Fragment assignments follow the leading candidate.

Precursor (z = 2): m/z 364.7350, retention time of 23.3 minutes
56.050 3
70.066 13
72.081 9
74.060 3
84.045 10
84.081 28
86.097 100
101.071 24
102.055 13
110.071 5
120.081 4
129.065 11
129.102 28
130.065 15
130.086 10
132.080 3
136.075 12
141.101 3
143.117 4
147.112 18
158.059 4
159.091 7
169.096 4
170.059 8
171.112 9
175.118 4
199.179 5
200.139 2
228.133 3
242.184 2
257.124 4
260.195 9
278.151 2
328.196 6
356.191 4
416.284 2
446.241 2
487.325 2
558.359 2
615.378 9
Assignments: 72.081: imm. V | 84.081: imm. K-NH3 | 86.097: imm. L/I | 101.071: int. GA-CO | 129.065: int. GA | 129.102: y1-H2O | 130.086: y1-NH3 | 143.117: a2 | 147.112: y1 | 171.112: b2 | 228.133: int. AGV | 242.184: y2-H2O | 257.124: int. GAAG | 260.195: y2 | 416.284: y4 | 487.325: y5 | 558.359: y6 | 615.378: y7
Possible identities:
1. LGAAGVLK	very high, 99%
Theoretical neutral mass: 727.4592 Da | Intensity explained: 68% | Bond coverage: 6 of 7 | From protein: Anthranilate phosphoribosyltransferase (trpD, A0A0K2G7C8) | Residues: 123-130 | Protein's organism: Nitrospira moscoviensis | Measured neutral mass: 727.455 Da

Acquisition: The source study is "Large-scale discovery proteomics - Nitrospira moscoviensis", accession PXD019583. Source organism: Nitrospira moscoviensis. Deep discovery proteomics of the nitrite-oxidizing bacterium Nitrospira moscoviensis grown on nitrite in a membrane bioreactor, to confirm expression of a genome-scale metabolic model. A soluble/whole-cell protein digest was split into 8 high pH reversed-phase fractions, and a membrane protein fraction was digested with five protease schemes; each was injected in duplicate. Recorded for this sample: run type: fraction series; strain: M-1; genome: NZ_CP011801.1; material: cells; medium: NOB mineral salts medium with nitrite; setting: membrane bioreactor, steady state; extract: soluble protein fraction, high pH reversed-phase fractionated; fraction: high pH fraction 3. The proteins were cleaved with trypsin. Analysis was carried out on Q Exactive.